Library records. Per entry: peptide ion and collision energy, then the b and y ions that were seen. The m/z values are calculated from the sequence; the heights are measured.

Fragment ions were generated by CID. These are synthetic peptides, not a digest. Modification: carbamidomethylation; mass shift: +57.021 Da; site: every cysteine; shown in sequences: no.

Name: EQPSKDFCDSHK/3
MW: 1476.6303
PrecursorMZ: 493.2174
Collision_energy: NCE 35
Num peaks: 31
142.589 1 y_2++
147.113 1 y_1
186.106 1 y_3++
243.619 1 y_4++
258.108 4 b_2
284.172 1 y_2
285.648 1 b_5++
323.634 1 y_5++
343.161 1 b_6++
371.204 2 y_3
397.169 33 y_6++
416.695 1 b_7++
442.193 1 b_4
454.682 4 y_7++
486.231 5 y_4
518.729 4 y_8++
554.224 1 b_9++
562.245 5 y_9++
570.288 1 b_5
610.772 100 y_10++
646.261 4 y_5
666.270 5 b_11++
674.801 1 y_11++
685.315 1 b_6
793.330 1 y_6
832.384 1 b_7
908.357 1 y_7
992.414 1 b_8
1036.452 1 y_8
1107.441 1 b_9
1194.473 1 b_10

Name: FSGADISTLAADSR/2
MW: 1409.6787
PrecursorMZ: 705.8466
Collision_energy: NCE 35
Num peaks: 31
235.108 3 b_2
262.151 22 y_2
292.129 2 b_3
363.166 4 b_4
367.196 1 y_7++
377.178 11 y_3
410.712 1 y_8++
448.215 21 y_4
467.254 1 y_9++
478.193 13 b_5
519.252 46 y_5
524.767 1 y_10++
560.286 1 y_11++
588.796 1 y_12++
591.277 25 b_6
632.312 24 y_13++
632.336 24 y_6
678.309 9 b_7
733.384 28 y_7
779.357 4 b_8
820.416 100 y_8
892.441 13 b_9
933.500 26 y_9
963.478 8 b_10
1034.515 5 b_11
1048.527 26 y_10
1119.564 3 y_11
1149.542 11 b_12
1176.585 11 y_12
1236.574 1 b_13
1263.618 1 y_13

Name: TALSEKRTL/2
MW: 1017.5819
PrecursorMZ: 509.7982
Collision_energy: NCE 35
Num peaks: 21
173.092 14 b_2
233.150 2 y_2
259.176 1 y_4++
286.176 5 b_3
323.698 1 y_5++
367.214 19 y_6++
373.208 2 b_4
389.251 12 y_3
393.727 4 b_7++
423.756 100 y_7++
444.251 21 b_8++
459.274 24 y_8++
502.251 2 b_5
517.346 28 y_4
630.346 1 b_6
646.388 16 y_5
733.420 55 y_6
786.447 3 b_7
846.504 19 y_7
887.495 2 b_8
917.541 1 y_8